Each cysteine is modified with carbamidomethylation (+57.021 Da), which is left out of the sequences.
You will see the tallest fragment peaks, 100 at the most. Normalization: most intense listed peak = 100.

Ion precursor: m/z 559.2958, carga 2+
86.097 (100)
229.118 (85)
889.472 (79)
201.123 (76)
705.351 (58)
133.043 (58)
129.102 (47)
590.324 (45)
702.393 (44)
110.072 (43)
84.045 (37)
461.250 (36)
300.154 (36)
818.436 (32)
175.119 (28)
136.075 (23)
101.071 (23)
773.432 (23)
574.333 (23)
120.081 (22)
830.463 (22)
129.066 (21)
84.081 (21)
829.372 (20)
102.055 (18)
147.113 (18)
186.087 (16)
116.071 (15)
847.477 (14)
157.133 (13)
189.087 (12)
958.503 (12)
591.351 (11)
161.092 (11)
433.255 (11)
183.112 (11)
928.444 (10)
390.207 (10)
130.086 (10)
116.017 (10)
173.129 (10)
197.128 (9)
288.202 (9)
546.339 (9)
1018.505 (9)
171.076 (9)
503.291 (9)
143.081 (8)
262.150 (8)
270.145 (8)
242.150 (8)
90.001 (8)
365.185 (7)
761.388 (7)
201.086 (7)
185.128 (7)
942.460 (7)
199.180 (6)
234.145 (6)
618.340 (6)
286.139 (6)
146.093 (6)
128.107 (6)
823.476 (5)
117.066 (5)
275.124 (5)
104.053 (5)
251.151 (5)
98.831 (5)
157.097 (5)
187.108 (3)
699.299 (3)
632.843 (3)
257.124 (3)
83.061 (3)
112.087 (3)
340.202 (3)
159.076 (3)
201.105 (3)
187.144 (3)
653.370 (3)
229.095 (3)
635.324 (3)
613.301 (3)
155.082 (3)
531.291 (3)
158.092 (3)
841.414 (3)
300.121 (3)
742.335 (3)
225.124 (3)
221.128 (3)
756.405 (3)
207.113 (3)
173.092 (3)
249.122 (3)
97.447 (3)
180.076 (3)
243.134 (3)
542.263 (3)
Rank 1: VEALDSLQSR (99%)
Modifications: none
Monoisotopic mass: 1116.5775 Da
Precursor error: -0.4 ppm
Explained intensity: 44%
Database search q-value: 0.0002
Protein: Mitofusin-2 (Mfn2, Q80U63)
Protein's organism: Mus musculus
Neutral mass: 1116.577 Da
Residues whose order the peaks leave open: none
Fragment ions:
y1	175.119
y2	262.150
y3	390.207
y4	503.291
y5	590.324
y6	705.351
y7	818.436
y8	889.472
y9	1018.505
b2	229.118
b3	300.154
y1-NH3	158.092
a2	201.123
imm E-H2O	84.045
imm L/I	86.097
imm Q	101.071
imm E	102.055
imm R-NH3	112.087

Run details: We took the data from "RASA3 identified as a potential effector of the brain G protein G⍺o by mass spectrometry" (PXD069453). Sample organism: Mus musculus. Conditions of this sample: material: whole brain lysate immunoprecipitate; treatment: anti-Gαo IP, GDP; dose: 100 µM nucleotide; extract: gel plug in-gel tryptic digest. The protease here was trypsin. Note that the data were acquired on Q Exactive Plus with HCD fragmentation.